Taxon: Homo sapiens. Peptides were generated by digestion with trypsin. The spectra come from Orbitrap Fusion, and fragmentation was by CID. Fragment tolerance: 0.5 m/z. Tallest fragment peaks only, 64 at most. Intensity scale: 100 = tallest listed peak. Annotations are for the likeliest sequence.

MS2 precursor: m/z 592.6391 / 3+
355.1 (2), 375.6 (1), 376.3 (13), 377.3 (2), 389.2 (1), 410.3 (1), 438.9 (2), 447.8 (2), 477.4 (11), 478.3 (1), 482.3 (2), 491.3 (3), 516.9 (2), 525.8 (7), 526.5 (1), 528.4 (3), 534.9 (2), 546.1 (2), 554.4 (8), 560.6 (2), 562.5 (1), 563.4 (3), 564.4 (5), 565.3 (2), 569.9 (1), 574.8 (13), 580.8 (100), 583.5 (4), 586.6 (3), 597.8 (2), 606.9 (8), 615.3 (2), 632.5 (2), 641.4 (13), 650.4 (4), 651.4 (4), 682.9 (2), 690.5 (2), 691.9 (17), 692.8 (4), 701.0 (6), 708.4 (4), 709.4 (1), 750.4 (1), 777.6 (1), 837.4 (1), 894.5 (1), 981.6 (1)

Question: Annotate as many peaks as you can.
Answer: 376.3 [y1], 377.3 [y1 iso1], 477.4 [y2], 478.3 [y2 iso1], 491.3 [b9++], 525.8 [b10-H2O++], 554.4 [b11-H2O++], 563.4 [b11++], 606.9 [b12++], 641.4 [b13-H2O++], 650.4 [b13++], 691.9 [b14-H2O++], 701.0 [b14++], 708.4 [y5], 709.4 [y5 iso1], 894.5 [b8]

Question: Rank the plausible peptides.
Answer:
1. [TMT6plex]-GSTSSTSGSSGSSTK[TMT6plex] (prob. 99%)

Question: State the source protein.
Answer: SAFB-like transcription modulator (SLTM, Q9NWH9), residues 370 to 384.

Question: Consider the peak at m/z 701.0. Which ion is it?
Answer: The signal at m/z 701.0 corresponds to b14++, namely the first 14 residues (GSTSSTSGSSGSST), charge 2+.